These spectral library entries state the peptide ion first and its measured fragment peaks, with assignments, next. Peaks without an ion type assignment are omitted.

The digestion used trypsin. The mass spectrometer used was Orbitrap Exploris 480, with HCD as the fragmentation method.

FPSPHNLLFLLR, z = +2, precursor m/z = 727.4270
110.072 -- 1610 immonium H
120.081 -- 6238 immonium F
175.120 -- 3892 y1
185.093 -- 1206 int(PS)
217.135 -- 4187 a2
235.121 -- 2052 int(PH)
245.130 -- 3017 b2
288.207 -- 1576 y2
332.164 -- 1595 b3
513.319 -- 6526 y8²⁺
548.362 -- 1180 y4
561.847 -- 10000 y9²⁺
596.358 -- 3547 y10-H2O²⁺
605.363 -- 2524 y10²⁺
653.892 -- 5728 y11²⁺
661.443 -- 2221 y5
718.420 -- 1857 p-H2O²⁺
718.917 -- 2336 p-NH3²⁺
774.532 -- 2366 y6
888.576 -- 7042 y7
1025.633 -- 2272 y8
1122.691 -- 6087 y9
1209.719 -- 6942 y10
Assignment confidence: 99%

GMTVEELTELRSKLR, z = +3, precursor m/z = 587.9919
102.056 -- 714 immonium E
161.075 -- 1978 a2
173.129 -- 1605 int(TV-CO)
189.071 -- 1388 b2
201.125 -- 735 int(TV)
272.107 -- 811 b3-H2O
290.118 -- 1080 b3
386.766 -- 698 y6²⁺
501.810 -- 707 y8²⁺
558.352 -- 1235 y9²⁺
581.984 -- 825 p-H2O³⁺
622.873 -- 3125 y10²⁺
678.888 -- 873 y11-NH3²⁺
687.395 -- 10000 y11²⁺
736.929 -- 4568 y12²⁺
787.454 -- 6426 y13²⁺
Assignment confidence: 99%

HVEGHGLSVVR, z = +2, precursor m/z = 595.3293
110.072 -- 3725 immonium H
175.120 -- 895 y1
209.141 -- 5277 a2
237.136 -- 4778 b2
348.168 -- 1270 b3-H2O
366.180 -- 537 b3
384.233 -- 270 y7²⁺
400.200 -- 161 b8-H2O²⁺
412.740 -- 335 y8²⁺
423.202 -- 329 b4
449.734 -- 135 b9-H2O²⁺
458.737 -- 115 b9²⁺
460.290 -- 379 y4
468.259 -- 296 y9-H2O²⁺
477.264 -- 414 y9²⁺
517.794 -- 115 y10-H2O²⁺
526.799 -- 1553 y10²⁺
532.268 -- 372 a5
560.264 -- 299 b5
573.375 -- 187 y5
586.323 -- 948 p-H2O²⁺
630.397 -- 1449 y6
730.373 -- 178 b7
767.457 -- 921 y7
824.478 -- 2801 y8
916.466 -- 145 b9
935.511 -- 516 y9-H2O
936.501 -- 381 y9-NH3
953.522 -- 10000 y9
1015.539 -- 260 b10
1052.590 -- 2450 y10
Assignment confidence: 99%